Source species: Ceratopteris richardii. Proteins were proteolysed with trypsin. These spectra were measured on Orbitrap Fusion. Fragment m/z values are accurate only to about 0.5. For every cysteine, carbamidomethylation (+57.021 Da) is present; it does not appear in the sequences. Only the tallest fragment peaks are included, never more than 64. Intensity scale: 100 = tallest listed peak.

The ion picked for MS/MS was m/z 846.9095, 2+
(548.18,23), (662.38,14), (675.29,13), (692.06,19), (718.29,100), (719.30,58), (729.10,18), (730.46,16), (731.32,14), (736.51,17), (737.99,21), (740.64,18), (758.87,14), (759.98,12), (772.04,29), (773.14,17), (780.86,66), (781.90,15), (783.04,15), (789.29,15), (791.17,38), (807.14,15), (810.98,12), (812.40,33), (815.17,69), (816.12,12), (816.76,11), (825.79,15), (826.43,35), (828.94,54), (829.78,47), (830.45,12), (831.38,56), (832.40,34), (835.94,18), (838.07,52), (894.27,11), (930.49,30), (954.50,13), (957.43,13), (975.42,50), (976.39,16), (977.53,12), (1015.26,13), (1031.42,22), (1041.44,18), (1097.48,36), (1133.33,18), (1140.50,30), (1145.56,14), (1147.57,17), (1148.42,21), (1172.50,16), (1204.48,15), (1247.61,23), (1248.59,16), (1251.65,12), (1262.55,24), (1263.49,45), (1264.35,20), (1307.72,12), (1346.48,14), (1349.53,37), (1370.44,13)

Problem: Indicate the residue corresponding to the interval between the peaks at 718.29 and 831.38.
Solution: The observed gap, 113.09, agrees with the residue mass of leucine or isoleucine (L/I), 113.08.

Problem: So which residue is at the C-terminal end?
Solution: Arginine, R.

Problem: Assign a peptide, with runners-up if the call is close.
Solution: SMQVDTTVLGLDEER
Probability: 99%

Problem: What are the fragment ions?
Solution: 548.18 = y4; 662.38 = b6; 718.29 = y6; 719.30 = y6 isotope; 737.99 = y13^2+; 831.38 = y7; 832.40 = y7 isotope; 838.07 = precursor-H2O^2+; 930.49 = y8; 957.43 = b9-H2O; 975.42 = b9; 976.39 = b9 isotope; 1031.42 = y9; 1145.56 = b11; 1247.61 = y11; 1248.59 = y11 isotope

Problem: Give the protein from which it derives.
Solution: Glucose-1-phosphate adenylyltransferase (KP509_04G056800, A0A8T2UX83), residues 282 to 296.